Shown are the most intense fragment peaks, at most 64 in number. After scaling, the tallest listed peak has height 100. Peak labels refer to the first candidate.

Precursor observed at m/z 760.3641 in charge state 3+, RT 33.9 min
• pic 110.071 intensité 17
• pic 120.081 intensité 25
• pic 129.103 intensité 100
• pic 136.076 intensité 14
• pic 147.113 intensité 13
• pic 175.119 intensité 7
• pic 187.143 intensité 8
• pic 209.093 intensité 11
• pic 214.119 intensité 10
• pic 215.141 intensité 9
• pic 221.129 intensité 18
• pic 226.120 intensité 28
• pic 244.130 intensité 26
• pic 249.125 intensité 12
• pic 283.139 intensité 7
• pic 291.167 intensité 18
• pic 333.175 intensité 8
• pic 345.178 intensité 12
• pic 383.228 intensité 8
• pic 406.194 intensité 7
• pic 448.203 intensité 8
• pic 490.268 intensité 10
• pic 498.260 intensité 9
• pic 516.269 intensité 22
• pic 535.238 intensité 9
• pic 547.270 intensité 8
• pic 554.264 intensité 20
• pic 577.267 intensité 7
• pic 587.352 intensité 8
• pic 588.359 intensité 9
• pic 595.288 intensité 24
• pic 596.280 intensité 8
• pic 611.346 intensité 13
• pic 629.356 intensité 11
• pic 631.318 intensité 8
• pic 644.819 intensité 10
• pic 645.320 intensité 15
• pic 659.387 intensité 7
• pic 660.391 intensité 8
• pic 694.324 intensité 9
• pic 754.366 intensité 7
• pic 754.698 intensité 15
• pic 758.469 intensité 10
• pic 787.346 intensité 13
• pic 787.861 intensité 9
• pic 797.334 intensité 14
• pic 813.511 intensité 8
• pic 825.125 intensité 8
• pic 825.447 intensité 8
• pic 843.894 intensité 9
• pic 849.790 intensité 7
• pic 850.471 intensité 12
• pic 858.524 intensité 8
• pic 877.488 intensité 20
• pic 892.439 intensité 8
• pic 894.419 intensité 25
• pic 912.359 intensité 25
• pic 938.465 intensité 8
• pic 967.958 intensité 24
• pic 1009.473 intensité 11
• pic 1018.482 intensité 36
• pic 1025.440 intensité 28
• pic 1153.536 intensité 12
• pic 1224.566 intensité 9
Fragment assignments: 129.103 y1-H2O | 1018.482 y18++ | 226.120 b2-H2O | 1025.440 y9 | 244.130 b2 | 894.419 y16++ | 120.081 F immonium | 912.359 y8 | 967.958 y17++ | 221.129 int(TF-CO) | 291.167 y3 | 754.698 prec-NH3+++ | 136.076 Y immonium | 797.334 y7 | 147.113 y1 | 787.346 y14++ | 1153.536 y10 | 345.178 b3 | 249.125 int(TF) | 1009.473 y18-H2O++ | 1224.566 y11 | 535.238 y5 | 843.894 y15++ | 694.324 y12++ | 215.141 int(TI) | 187.143 int(TI-CO) | 892.439 b8 | 754.366 prec-H2O+++ | 406.194 y4 | 577.267 y10++
Sequences that fit:
#1 DKTFTIADYAKLDFDEDSGK | 0.99
Mods: none | Molecular formula: C101H151N23O37 | Calculated mass: 2278.0641 Da | Precursor mass error: +2.8 ppm | Explained intensity: 61% | Backbone bonds with an ion: 15 of 19 | Species: Methanococcus maripaludis | Measured neutral mass: 2278.070 Da | Residues the ladder does not order: D1-K2, A7-D8, F14-D15, S18-G19

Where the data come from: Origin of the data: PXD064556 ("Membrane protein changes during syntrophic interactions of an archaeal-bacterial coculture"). Organisms in this study: Nitratidesulfovibrio vulgaris str. Hildenborough and Methanococcus maripaludis S2. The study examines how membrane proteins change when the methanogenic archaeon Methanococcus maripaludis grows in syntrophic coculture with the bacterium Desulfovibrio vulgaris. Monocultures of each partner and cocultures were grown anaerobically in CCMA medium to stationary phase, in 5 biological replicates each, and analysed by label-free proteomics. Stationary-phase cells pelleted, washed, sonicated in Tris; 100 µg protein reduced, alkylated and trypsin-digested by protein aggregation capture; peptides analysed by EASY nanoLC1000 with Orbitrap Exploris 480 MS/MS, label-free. Sample conditions: treatment: monoculture; material: whole cells; medium: CCMA medium, anaerobic, 37 °C; time: stationary phase. Proteolysis was carried out with trypsin. For these measurements the instrument was Orbitrap Exploris 480 and fragmentation was done by HCD.